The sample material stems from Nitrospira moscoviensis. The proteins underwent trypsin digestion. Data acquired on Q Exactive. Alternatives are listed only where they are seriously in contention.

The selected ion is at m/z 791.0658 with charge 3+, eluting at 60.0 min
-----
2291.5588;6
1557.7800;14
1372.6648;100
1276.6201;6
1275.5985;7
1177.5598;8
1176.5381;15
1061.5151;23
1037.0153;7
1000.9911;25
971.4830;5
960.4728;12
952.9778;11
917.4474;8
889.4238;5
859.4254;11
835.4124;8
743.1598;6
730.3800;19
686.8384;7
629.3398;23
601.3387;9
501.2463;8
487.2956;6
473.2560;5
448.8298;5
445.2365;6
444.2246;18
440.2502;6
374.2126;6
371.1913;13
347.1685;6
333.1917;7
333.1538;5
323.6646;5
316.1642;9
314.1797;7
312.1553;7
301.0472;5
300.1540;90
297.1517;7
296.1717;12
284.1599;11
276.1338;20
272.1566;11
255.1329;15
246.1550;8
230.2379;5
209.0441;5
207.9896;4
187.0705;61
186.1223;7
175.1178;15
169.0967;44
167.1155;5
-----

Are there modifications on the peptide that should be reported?
No, there is none to report.

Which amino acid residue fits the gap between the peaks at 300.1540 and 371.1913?
The residue mass of alanine (A) is 71.0371, which matches the gap of 71.0373.

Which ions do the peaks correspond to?
ion	m/z
y12+	1372.6648
b3+	300.1540
b2+	187.0705
internal AP	169.0967
y18++	1000.9911
internal PAFQGK	629.3398
y9+	1061.5151
internal FQ	276.1338
y6+	730.3800
internal PAFQ	444.2246
y1+	175.1178
y10+	1176.5381
y14+	1557.7800
b4+	371.1913
y8+	960.4728
y7+	859.4254
a3+	272.1566
y5+	601.3387
internal PAF	316.1642
internal PAFQG	501.2463
y2+	246.1550
internal QGK	314.1797
y12++	686.8384
internal GK	186.1223
internal PVD	312.1553
y11+	1275.5985
internal KPVD	440.2502
y3+	374.2126
internal AFQ	347.1685
y4+	487.2956
internal FQG	333.1538

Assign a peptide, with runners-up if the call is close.
DALAPAFQGKPVDTTEENLQAR (prob. 99%)

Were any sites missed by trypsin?
It has none.

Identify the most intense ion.
m/z 1372.6648 is y12+: the last 12 residues (PVDTTEENLQAR), charge 1+.

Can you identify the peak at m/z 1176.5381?
m/z 1176.5381, ion y10+, the last 10 residues (DTTEENLQAR), charge 1+.